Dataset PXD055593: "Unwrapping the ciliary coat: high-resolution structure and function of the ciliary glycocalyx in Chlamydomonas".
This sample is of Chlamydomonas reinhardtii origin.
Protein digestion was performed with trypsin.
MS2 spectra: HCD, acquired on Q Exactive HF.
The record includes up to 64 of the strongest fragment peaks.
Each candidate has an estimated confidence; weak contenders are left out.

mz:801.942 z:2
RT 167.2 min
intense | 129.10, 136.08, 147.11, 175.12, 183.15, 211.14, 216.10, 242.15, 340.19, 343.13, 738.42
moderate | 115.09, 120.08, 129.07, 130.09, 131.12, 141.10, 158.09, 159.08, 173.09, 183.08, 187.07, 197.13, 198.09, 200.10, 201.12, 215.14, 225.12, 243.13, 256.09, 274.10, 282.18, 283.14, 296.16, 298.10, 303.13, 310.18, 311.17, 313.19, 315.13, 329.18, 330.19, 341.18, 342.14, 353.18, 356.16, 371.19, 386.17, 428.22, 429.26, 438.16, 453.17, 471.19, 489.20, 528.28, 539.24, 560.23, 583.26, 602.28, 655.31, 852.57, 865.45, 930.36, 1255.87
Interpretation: PLELQFHPIAFYK (99%)
Modified residues: none | Elemental formula: C80H115N17O18 | Calculated monoisotopic mass: 1601.8606 Da | Backbone bonds with an ion: 6 of 12 | Protein's organism: Chlamydomonas reinhardtii | Precursor neutral mass: 1601.869 Da
Peak identities: imm(F) 120.08, y1-H2O 129.10, y1-NH3 130.09, imm(Y) 136.08, y1 147.11, a2 183.15, b2 211.14, int(PIA) 282.18, y2 310.18, b3 340.19, int(ELQ-H2O) 353.18, int(ELQ) 371.19, y4 528.28, y6 738.42, b7 865.45